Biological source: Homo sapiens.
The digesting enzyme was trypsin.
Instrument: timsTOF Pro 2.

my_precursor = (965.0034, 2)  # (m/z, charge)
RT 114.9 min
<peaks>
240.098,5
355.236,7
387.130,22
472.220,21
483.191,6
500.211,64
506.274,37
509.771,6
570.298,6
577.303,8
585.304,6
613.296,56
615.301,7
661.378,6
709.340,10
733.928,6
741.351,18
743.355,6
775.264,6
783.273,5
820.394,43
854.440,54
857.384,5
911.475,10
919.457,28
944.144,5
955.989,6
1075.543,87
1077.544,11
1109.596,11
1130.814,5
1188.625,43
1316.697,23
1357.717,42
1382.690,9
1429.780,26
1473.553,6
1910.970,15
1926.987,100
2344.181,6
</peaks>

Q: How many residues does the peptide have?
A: Residues: 17.

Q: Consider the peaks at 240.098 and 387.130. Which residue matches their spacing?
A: The peaks are 147.032 apart, matching methionine (M) with oxidation with residue mass 147.035.

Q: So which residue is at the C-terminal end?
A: Arginine, R.

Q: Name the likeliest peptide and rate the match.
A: (-17.03)-QQM(+15.99)ILQIGVVNEAPFSR
ID confidence: 99%

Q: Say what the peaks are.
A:
* 1075.54 = y10
* 500.21 = b4
* 613.30 = b5
* 854.44 = b7
* 1188.63 = y11
* 820.39 = y7
* 506.27 = y4
* 919.46 = y8
* 1429.78 = y13
* 1316.70 = y12
* 387.13 = b3
* 472.22 = a4
* 741.35 = b6
* 1109.60 = b10
* 911.48 = b8
* 577.30 = y5
* 585.30 = a5
* 955.99 = prec-H2O++
* 509.77 = y9++
* 483.19 = b4-NH3
* 240.10 = b2

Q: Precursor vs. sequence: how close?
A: +5.0 ppm, based on a calculated m/z of 964.9986.

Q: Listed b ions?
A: b2, b3, b4, b5, b6, b7, b8 and b10.

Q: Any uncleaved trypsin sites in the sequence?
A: No, none.